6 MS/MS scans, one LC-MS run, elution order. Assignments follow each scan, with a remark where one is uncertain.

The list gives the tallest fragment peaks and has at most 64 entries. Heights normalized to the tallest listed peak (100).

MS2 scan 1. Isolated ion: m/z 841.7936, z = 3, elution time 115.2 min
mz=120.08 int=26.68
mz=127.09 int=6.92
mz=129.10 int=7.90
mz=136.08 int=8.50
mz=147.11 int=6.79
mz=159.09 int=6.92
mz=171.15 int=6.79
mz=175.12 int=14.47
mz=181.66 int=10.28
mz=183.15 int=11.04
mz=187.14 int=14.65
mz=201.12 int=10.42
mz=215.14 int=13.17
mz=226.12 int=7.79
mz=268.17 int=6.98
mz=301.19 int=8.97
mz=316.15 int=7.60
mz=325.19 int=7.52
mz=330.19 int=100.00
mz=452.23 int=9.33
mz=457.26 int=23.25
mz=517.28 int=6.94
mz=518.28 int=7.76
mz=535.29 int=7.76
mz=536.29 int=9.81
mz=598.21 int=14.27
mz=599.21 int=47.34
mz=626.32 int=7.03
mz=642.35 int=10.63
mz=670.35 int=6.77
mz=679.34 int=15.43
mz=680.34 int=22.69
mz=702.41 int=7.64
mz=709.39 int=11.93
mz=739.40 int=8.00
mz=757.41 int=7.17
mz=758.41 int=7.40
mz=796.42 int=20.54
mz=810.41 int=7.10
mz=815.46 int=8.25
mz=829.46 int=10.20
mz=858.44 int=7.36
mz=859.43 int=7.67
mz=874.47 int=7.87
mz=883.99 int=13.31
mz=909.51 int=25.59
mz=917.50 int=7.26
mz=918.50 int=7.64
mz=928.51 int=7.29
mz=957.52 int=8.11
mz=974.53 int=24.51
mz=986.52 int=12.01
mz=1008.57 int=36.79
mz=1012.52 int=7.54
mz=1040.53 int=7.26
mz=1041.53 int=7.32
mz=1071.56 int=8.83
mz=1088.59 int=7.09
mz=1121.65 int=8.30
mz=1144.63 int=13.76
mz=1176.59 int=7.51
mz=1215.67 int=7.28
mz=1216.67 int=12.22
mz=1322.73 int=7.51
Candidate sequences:
- LSGADLTVPPWAVAGLGSQAELLTR as its M+1 isotope | 90%
Peak assignments:
mz=120.08 int=26.68 ?
mz=127.09 int=6.92 ?
mz=129.10 int=7.90 ?
mz=136.08 int=8.50 ?
mz=147.11 int=6.79 ?
mz=159.09 int=6.92 imm(W)
mz=171.15 int=6.79 ?
mz=175.12 int=14.47 y1+
mz=181.66 int=10.28 ?
mz=183.15 int=11.04 ?
mz=187.14 int=14.65 ?
mz=201.12 int=10.42 b2+
mz=215.14 int=13.17 ?
mz=226.12 int=7.79 ?
mz=268.17 int=6.98 ?
mz=301.19 int=8.97 ?
mz=316.15 int=7.60 ?
mz=325.19 int=7.52 ?
mz=330.19 int=100.00 ?
mz=452.23 int=9.33 ?
mz=457.26 int=23.25 ?
mz=517.28 int=6.94 ?
mz=518.28 int=7.76 ?
mz=535.29 int=7.76 ?
mz=536.29 int=9.81 ?
mz=598.21 int=14.27 ?
mz=599.21 int=47.34 ?
mz=626.32 int=7.03 ?
mz=642.35 int=10.63 ?
mz=670.35 int=6.77 ?
mz=679.34 int=15.43 ?
mz=680.34 int=22.69 ?
mz=702.41 int=7.64 y6+
mz=709.39 int=11.93 ?
mz=739.40 int=8.00 b8-H2O+
mz=757.41 int=7.17 b8+
mz=758.41 int=7.40 b8+ isotope
mz=796.42 int=20.54 ?
mz=810.41 int=7.10 ?
mz=815.46 int=8.25 ?
mz=829.46 int=10.20 ?
mz=858.44 int=7.36 ?
mz=859.43 int=7.67 ?
mz=874.47 int=7.87 ?
mz=883.99 int=13.31 ?
mz=909.51 int=25.59 ?
mz=917.50 int=7.26 y8+
mz=918.50 int=7.64 y8+ isotope
mz=928.51 int=7.29 ?
mz=957.52 int=8.11 ?
mz=974.53 int=24.51 y9+
mz=986.52 int=12.01 ?
mz=1008.57 int=36.79 ?
mz=1012.52 int=7.54 ?
mz=1040.53 int=7.26 ?
mz=1041.53 int=7.32 ?
mz=1071.56 int=8.83 ?
mz=1088.59 int=7.09 y21-H2O++
mz=1121.65 int=8.30 ?
mz=1144.63 int=13.76 y11+
mz=1176.59 int=7.51 ?
mz=1215.67 int=7.28 y12+
mz=1216.67 int=12.22 y12+ isotope
mz=1322.73 int=7.51 ?

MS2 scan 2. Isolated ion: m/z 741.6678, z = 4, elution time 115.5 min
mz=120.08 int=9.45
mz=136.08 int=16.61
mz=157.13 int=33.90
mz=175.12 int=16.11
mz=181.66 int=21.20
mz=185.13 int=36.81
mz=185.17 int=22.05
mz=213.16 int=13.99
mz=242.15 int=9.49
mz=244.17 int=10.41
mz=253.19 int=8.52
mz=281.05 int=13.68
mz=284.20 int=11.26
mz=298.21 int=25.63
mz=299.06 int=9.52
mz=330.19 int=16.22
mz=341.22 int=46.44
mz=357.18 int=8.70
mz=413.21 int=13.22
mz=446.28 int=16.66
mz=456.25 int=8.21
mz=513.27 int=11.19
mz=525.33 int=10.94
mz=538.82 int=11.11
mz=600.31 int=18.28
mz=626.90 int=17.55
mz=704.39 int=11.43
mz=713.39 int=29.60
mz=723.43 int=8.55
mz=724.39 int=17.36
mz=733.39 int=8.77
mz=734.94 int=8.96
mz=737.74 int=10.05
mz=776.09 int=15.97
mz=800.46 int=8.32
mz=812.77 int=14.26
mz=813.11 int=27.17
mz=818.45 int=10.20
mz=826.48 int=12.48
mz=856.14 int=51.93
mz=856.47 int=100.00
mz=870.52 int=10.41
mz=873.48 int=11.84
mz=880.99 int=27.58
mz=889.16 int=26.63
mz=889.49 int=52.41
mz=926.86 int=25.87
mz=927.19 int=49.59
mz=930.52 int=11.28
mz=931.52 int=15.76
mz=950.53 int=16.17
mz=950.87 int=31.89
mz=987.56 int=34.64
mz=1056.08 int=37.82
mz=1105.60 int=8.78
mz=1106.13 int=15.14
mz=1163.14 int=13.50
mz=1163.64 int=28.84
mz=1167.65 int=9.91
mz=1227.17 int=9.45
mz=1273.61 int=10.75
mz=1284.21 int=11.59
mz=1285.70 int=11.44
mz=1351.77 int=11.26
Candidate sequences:
- IALVLQDVHNVYETDLLRPVIDTVAR as its M+1 isotope | 99%
Peak assignments:
mz=120.08 int=9.45 ?
mz=136.08 int=16.61 imm(Y)
mz=157.13 int=33.90 a2+
mz=175.12 int=16.11 y1+
mz=181.66 int=21.20 ?
mz=185.13 int=36.81 b2+
mz=185.17 int=22.05 ?
mz=213.16 int=13.99 ?
mz=242.15 int=9.49 ?
mz=244.17 int=10.41 ?
mz=253.19 int=8.52 ?
mz=281.05 int=13.68 ?
mz=284.20 int=11.26 internal ALV
mz=298.21 int=25.63 b3+
mz=299.06 int=9.52 ?
mz=330.19 int=16.22 ?
mz=341.22 int=46.44 internal VLQ
mz=357.18 int=8.70 internal LQD
mz=413.21 int=13.22 ?
mz=446.28 int=16.66 y4+
mz=456.25 int=8.21 internal VLQD
mz=513.27 int=11.19 ?
mz=525.33 int=10.94 ?
mz=538.82 int=11.11 ?
mz=600.31 int=18.28 ?
mz=626.90 int=17.55 y11++
mz=704.39 int=11.43 y18+++
mz=713.39 int=29.60 ?
mz=723.43 int=8.55 ?
mz=724.39 int=17.36 ?
mz=733.39 int=8.77 ?
mz=734.94 int=8.96 y13++
mz=737.74 int=10.05 ?
mz=776.09 int=15.97 ?
mz=800.46 int=8.32 ?
mz=812.77 int=14.26 ?
mz=813.11 int=27.17 ?
mz=818.45 int=10.20 y21+++
mz=826.48 int=12.48 ?
mz=856.14 int=51.93 y22+++
mz=856.47 int=100.00 y22+++ isotope
mz=870.52 int=10.41 y8+
mz=873.48 int=11.84 b23+++
mz=880.99 int=27.58 y15++
mz=889.16 int=26.63 y23+++
mz=889.49 int=52.41 y23+++ isotope
mz=926.86 int=25.87 y24+++
mz=927.19 int=49.59 y24+++ isotope
mz=930.52 int=11.28 y16++
mz=931.52 int=15.76 ?
mz=950.53 int=16.17 y25+++
mz=950.87 int=31.89 y25+++ isotope
mz=987.56 int=34.64 y17++
mz=1056.08 int=37.82 y18++
mz=1105.60 int=8.78 y19++
mz=1106.13 int=15.14 ?
mz=1163.14 int=13.50 y20++
mz=1163.64 int=28.84 y20++ isotope
mz=1167.65 int=9.91 ?
mz=1227.17 int=9.45 y21++
mz=1273.61 int=10.75 ?
mz=1284.21 int=11.59 ?
mz=1285.70 int=11.44 ?
mz=1351.77 int=11.26 ?

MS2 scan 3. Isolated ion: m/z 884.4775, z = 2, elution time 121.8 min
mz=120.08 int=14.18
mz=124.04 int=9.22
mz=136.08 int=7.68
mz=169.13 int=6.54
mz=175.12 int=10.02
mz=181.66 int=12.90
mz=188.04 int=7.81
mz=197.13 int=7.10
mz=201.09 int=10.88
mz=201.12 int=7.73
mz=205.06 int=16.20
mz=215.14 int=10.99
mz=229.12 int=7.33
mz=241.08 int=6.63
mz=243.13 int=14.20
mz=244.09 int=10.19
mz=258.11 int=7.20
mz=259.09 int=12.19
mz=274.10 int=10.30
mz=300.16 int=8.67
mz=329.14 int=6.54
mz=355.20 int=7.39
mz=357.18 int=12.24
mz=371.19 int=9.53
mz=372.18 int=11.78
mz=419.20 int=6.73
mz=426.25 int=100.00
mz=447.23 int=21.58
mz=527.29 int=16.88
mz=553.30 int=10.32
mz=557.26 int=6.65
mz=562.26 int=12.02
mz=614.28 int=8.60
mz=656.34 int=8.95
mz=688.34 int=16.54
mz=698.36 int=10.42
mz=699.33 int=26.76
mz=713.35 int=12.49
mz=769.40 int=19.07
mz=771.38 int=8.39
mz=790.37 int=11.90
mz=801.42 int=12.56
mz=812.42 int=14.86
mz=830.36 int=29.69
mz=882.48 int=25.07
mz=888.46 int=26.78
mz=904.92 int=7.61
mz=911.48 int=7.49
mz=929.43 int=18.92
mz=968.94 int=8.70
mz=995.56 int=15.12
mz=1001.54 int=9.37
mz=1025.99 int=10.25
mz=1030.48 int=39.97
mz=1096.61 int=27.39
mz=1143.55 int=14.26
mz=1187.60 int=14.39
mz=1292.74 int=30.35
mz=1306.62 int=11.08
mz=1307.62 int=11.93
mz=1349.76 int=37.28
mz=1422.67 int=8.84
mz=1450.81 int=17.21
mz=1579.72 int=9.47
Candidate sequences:
- GM[Oxidation]LTGPVTILAW[Trp->Kynurenin]SFVR | 85%
Peak assignments:
mz=120.08 int=14.18 imm(F)
mz=124.04 int=9.22 ?
mz=136.08 int=7.68 ?
mz=169.13 int=6.54 ?
mz=175.12 int=10.02 y1+
mz=181.66 int=12.90 ?
mz=188.04 int=7.81 ?
mz=197.13 int=7.10 ?
mz=201.09 int=10.88 ?
mz=201.12 int=7.73 ?
mz=205.06 int=16.20 b2+
mz=215.14 int=10.99 ?
mz=229.12 int=7.33 ?
mz=241.08 int=6.63 ?
mz=243.13 int=14.20 ?
mz=244.09 int=10.19 ?
mz=258.11 int=7.20 ?
mz=259.09 int=12.19 ?
mz=274.10 int=10.30 ?
mz=300.16 int=8.67 ?
mz=329.14 int=6.54 ?
mz=355.20 int=7.39 b4-CH4SO+
mz=357.18 int=12.24 ?
mz=371.19 int=9.53 ?
mz=372.18 int=11.78 ?
mz=419.20 int=6.73 b4+
mz=426.25 int=100.00 ?
mz=447.23 int=21.58 ?
mz=527.29 int=16.88 ?
mz=553.30 int=10.32 ?
mz=557.26 int=6.65 ?
mz=562.26 int=12.02 ?
mz=614.28 int=8.60 ?
mz=656.34 int=8.95 ?
mz=688.34 int=16.54 ?
mz=698.36 int=10.42 y5+
mz=699.33 int=26.76 ?
mz=713.35 int=12.49 ?
mz=769.40 int=19.07 y6+
mz=771.38 int=8.39 ?
mz=790.37 int=11.90 ?
mz=801.42 int=12.56 ?
mz=812.42 int=14.86 ?
mz=830.36 int=29.69 ?
mz=882.48 int=25.07 y7+
mz=888.46 int=26.78 ?
mz=904.92 int=7.61 ?
mz=911.48 int=7.49 ?
mz=929.43 int=18.92 ?
mz=968.94 int=8.70 ?
mz=995.56 int=15.12 y8+
mz=1001.54 int=9.37 ?
mz=1025.99 int=10.25 ?
mz=1030.48 int=39.97 ?
mz=1096.61 int=27.39 y9+
mz=1143.55 int=14.26 ?
mz=1187.60 int=14.39 ?
mz=1292.74 int=30.35 y11+
mz=1306.62 int=11.08 ?
mz=1307.62 int=11.93 ?
mz=1349.76 int=37.28 y12+
mz=1422.67 int=8.84 ?
mz=1450.81 int=17.21 y13+
mz=1579.72 int=9.47 ?

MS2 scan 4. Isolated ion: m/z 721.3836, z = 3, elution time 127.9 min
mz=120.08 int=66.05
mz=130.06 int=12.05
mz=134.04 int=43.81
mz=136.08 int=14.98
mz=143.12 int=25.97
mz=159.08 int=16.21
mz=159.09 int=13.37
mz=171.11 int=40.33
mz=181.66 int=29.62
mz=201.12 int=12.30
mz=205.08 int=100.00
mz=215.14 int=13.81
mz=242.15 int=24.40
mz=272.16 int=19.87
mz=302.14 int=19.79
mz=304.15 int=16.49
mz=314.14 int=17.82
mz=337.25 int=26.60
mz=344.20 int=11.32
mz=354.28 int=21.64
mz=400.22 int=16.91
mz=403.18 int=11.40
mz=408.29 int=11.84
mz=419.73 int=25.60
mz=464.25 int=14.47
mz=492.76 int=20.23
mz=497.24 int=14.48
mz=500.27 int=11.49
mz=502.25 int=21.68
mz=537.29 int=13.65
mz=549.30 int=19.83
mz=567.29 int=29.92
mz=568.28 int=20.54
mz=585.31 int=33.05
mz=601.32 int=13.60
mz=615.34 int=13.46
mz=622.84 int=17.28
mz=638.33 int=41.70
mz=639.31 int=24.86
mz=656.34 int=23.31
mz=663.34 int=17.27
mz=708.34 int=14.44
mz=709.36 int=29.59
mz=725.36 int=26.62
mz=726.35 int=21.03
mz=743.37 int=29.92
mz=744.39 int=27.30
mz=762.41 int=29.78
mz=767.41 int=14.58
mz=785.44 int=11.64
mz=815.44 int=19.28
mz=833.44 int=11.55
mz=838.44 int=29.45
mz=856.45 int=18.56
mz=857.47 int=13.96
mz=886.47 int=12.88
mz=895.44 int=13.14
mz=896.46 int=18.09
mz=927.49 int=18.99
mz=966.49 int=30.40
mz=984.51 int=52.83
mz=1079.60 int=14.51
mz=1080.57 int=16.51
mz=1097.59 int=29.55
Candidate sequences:
- SALQNAASIAGLFLTTEAVVAD | 99%
Peak assignments:
mz=120.08 int=66.05 imm(F)
mz=130.06 int=12.05 ?
mz=134.04 int=43.81 y1+
mz=136.08 int=14.98 ?
mz=143.12 int=25.97 internal GL-CO
mz=159.08 int=16.21 b2+
mz=159.09 int=13.37 ?
mz=171.11 int=40.33 internal GL
mz=181.66 int=29.62 ?
mz=201.12 int=12.30 internal SI
mz=205.08 int=100.00 y2+
mz=215.14 int=13.81 internal LT
mz=242.15 int=24.40 internal LQ
mz=272.16 int=19.87 b3+
mz=302.14 int=19.79 internal TEA
mz=304.15 int=16.49 y3+
mz=314.14 int=17.82 ?
mz=337.25 int=26.60 ?
mz=344.20 int=11.32 ?
mz=354.28 int=21.64 ?
mz=400.22 int=16.91 b4+
mz=403.18 int=11.40 internal TTEA
mz=408.29 int=11.84 ?
mz=419.73 int=25.60 ?
mz=464.25 int=14.47 ?
mz=492.76 int=20.23 ?
mz=497.24 int=14.48 b5-NH3+
mz=500.27 int=11.49 ?
mz=502.25 int=21.68 ?
mz=537.29 int=13.65 ?
mz=549.30 int=19.83 ?
mz=567.29 int=29.92 b6-H2O+
mz=568.28 int=20.54 b6-NH3+
mz=585.31 int=33.05 b6+
mz=601.32 int=13.60 ?
mz=615.34 int=13.46 ?
mz=622.84 int=17.28 ?
mz=638.33 int=41.70 b7-H2O+
mz=639.31 int=24.86 b7-NH3+
mz=656.34 int=23.31 b7+
mz=663.34 int=17.27 ?
mz=708.34 int=14.44 ?
mz=709.36 int=29.59 ?
mz=725.36 int=26.62 b8-H2O+
mz=726.35 int=21.03 b8-NH3+
mz=743.37 int=29.92 b8+
mz=744.39 int=27.30 ?
mz=762.41 int=29.78 ?
mz=767.41 int=14.58 ?
mz=785.44 int=11.64 ?
mz=815.44 int=19.28 ?
mz=833.44 int=11.55 ?
mz=838.44 int=29.45 b9-H2O+
mz=856.45 int=18.56 b9+
mz=857.47 int=13.96 ?
mz=886.47 int=12.88 ?
mz=895.44 int=13.14 ?
mz=896.46 int=18.09 ?
mz=927.49 int=18.99 b10+
mz=966.49 int=30.40 b11-H2O+
mz=984.51 int=52.83 b11+
mz=1079.60 int=14.51 b12-H2O+
mz=1080.57 int=16.51 b12-NH3+
mz=1097.59 int=29.55 b12+

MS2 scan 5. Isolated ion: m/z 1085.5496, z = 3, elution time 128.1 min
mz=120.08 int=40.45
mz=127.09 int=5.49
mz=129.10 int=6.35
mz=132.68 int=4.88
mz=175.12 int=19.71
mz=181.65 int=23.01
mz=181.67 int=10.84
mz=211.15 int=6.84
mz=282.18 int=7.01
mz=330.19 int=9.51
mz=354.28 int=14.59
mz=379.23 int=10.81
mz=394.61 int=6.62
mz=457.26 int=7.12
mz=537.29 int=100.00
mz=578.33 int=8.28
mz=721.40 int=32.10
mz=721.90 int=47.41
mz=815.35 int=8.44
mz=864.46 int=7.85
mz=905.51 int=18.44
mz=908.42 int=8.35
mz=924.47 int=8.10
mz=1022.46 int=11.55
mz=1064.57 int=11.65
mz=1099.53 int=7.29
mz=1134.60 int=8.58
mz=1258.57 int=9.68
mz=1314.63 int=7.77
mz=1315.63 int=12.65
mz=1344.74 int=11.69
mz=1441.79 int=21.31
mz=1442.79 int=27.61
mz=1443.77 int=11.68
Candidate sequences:
- APLLDGIDEFDAGFFGFPPLAAQVLDPQHR as its M+1 isotope | 90%
Peak assignments:
mz=120.08 int=40.45 imm(F)
mz=127.09 int=5.49 ?
mz=129.10 int=6.35 ?
mz=132.68 int=4.88 ?
mz=175.12 int=19.71 y1+
mz=181.65 int=23.01 ?
mz=181.67 int=10.84 ?
mz=211.15 int=6.84 internal PL
mz=282.18 int=7.01 b3+
mz=330.19 int=9.51 ?
mz=354.28 int=14.59 ?
mz=379.23 int=10.81 internal PPLA
mz=394.61 int=6.62 ?
mz=457.26 int=7.12 ?
mz=537.29 int=100.00 y4+
mz=578.33 int=8.28 internal PPLAAQ
mz=721.40 int=32.10 y13++
mz=721.90 int=47.41 y13++ isotope
mz=815.35 int=8.44 ?
mz=864.46 int=7.85 y7+
mz=905.51 int=18.44 ?
mz=908.42 int=8.35 ?
mz=924.47 int=8.10 b9+
mz=1022.46 int=11.55 ?
mz=1064.57 int=11.65 ?
mz=1099.53 int=7.29 ?
mz=1134.60 int=8.58 y10+
mz=1258.57 int=9.68 ?
mz=1314.63 int=7.77 b13+
mz=1315.63 int=12.65 b13+ isotope
mz=1344.74 int=11.69 y12+
mz=1441.79 int=21.31 y13+
mz=1442.79 int=27.61 y13+ isotope
mz=1443.77 int=11.68 ?

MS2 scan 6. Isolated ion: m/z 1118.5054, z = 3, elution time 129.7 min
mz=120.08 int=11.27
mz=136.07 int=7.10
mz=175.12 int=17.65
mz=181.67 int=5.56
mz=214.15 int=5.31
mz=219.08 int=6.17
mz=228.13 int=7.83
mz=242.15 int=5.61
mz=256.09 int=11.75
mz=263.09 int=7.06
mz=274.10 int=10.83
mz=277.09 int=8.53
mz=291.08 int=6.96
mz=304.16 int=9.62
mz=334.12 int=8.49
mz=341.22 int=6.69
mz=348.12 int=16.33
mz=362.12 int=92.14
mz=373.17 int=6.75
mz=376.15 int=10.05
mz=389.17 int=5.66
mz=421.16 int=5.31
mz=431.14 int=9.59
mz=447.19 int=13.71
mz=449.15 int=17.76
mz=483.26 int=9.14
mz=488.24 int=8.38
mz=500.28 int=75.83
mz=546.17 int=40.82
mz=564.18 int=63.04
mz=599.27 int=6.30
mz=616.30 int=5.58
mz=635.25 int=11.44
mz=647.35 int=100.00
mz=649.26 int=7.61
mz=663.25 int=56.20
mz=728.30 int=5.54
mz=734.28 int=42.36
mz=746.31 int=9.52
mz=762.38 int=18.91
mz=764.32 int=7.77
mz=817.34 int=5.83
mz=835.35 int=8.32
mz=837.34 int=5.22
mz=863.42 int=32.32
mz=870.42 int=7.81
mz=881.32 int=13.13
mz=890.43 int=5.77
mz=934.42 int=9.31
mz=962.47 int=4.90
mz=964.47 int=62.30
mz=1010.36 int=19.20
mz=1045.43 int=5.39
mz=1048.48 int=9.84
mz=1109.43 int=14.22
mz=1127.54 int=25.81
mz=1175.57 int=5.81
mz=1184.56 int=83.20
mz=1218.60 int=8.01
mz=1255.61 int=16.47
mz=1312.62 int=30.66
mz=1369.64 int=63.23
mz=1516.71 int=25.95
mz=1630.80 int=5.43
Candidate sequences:
- C[Pyro-carbamidomethyl]FASDVAM[Oxidation]EVTTDAVQLFGGAGYTTDFPVER | 75%
Peak assignments:
mz=120.08 int=11.27 imm(F)
mz=136.07 int=7.10 imm(Y)
mz=175.12 int=17.65 y1+
mz=181.67 int=5.56 ?
mz=214.15 int=5.31 internal QL-CO
mz=219.08 int=6.17 internal AM[Oxidation]
mz=228.13 int=7.83 internal VQ
mz=242.15 int=5.61 internal QL
mz=256.09 int=11.75 internal ASD-H2O
mz=263.09 int=7.06 a2+
mz=274.10 int=10.83 internal ASD
mz=277.09 int=8.53 internal M[Oxidation]E
mz=291.08 int=6.96 b2+
mz=304.16 int=9.62 y2+
mz=334.12 int=8.49 a3+
mz=341.22 int=6.69 internal VQL
mz=348.12 int=16.33 internal AM[Oxidation]E
mz=362.12 int=92.14 b3+
mz=373.17 int=6.75 internal ASDV
mz=376.15 int=10.05 internal M[Oxidation]EV
mz=389.17 int=5.66 internal TTDA
mz=421.16 int=5.31 a4+
mz=431.14 int=9.59 b4-H2O+
mz=447.19 int=13.71 internal VAM[Oxidation]E
mz=449.15 int=17.76 b4+
mz=483.26 int=9.14 y4-NH3+
mz=488.24 int=8.38 ?
mz=500.28 int=75.83 y4+
mz=546.17 int=40.82 b5-H2O+
mz=564.18 int=63.04 b5+
mz=599.27 int=6.30 ?
mz=616.30 int=5.58 ?
mz=635.25 int=11.44 a6+
mz=647.35 int=100.00 y5+
mz=649.26 int=7.61 ?
mz=663.25 int=56.20 b6+
mz=728.30 int=5.54 ?
mz=734.28 int=42.36 b7+
mz=746.31 int=9.52 ?
mz=762.38 int=18.91 y6+
mz=764.32 int=7.77 ?
mz=817.34 int=5.83 ?
mz=835.35 int=8.32 ?
mz=837.34 int=5.22 ?
mz=863.42 int=32.32 y7+
mz=870.42 int=7.81 y16-H2O++
mz=881.32 int=13.13 b8+
mz=890.43 int=5.77 ?
mz=934.42 int=9.31 ?
mz=962.47 int=4.90 ?
mz=964.47 int=62.30 y8+
mz=1010.36 int=19.20 b9+
mz=1045.43 int=5.39 b10-CH4SO+
mz=1048.48 int=9.84 ?
mz=1109.43 int=14.22 b10+
mz=1127.54 int=25.81 y9+
mz=1175.57 int=5.81 ?
mz=1184.56 int=83.20 y10+
mz=1218.60 int=8.01 ?
mz=1255.61 int=16.47 y11+
mz=1312.62 int=30.66 y12+
mz=1369.64 int=63.23 y13+
mz=1516.71 int=25.95 y14+
mz=1630.80 int=5.43 ?

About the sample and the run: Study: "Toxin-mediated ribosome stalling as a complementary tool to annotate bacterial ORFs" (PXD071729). Taxonomy: Mycobacterium tuberculosis H37Rv. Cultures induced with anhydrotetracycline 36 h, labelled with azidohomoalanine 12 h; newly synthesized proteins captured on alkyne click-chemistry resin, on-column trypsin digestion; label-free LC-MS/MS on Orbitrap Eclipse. The protein sample was treated with trypsin for digestion. Mass spectrometer: Orbitrap Eclipse.